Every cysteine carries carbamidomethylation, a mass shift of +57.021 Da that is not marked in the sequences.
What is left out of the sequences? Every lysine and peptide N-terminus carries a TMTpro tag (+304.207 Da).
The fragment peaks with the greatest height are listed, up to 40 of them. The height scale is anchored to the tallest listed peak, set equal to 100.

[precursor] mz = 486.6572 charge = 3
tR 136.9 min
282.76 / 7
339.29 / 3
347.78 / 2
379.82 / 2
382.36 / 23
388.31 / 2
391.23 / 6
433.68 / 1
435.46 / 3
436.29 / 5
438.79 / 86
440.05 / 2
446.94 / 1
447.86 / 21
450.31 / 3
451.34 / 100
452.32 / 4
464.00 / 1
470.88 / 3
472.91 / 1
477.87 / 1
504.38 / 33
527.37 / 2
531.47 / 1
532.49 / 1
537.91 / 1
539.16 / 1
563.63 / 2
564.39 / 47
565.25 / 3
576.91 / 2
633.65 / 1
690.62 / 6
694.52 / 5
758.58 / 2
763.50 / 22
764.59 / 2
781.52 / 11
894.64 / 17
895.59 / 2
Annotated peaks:
y1 +K 451.34
y2 +L 564.39
y2++ 282.76
y3++ +L 339.29
b3 +IYI 694.52
b4 +S 781.52
b4++ 391.23
b5 +L 894.64
b5++ 447.86
b6++ +L 504.38
b4-H2O 763.50
b4-H2O++ 382.36
b5-H2O++ 438.79
y1 isotope 452.32
y2 isotope 565.25
b5 isotope 895.59
Candidate: IYISLLK (confidence 98%)
PTMs: only the fixed ones | Elemental formula: C58[13C]14H122N10[15N]4O16 | Bond coverage: 4 of 6 | Source protein: Catenin delta-1 (CTNND1, O60716) | Neutral mass: 1456.950 Da | Stretches of unproven order: I1-I3

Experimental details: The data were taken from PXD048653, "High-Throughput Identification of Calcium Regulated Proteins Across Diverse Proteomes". Sample origin: Homo sapiens. HEK293T lysate mixed with EGTA, CaCl2, MgCl2 or both, heated 42-62 °C, soluble fraction collected; reduced, alkylated, SP3 cleanup, LysC/trypsin digestion, TMTpro labelling, fractionation; Orbitrap Eclipse LC-MS/MS. Conditions of this sample: strain: HEK293T; material: cell lysate, soluble fraction after heating; treatment: thermal gradient 42-62 °C (PISA); fraction: 2. Protein digestion was performed with trypsin. Recorded with CID fragmentation (instrument: Orbitrap Eclipse). Fragment tolerance: 0.5 m/z.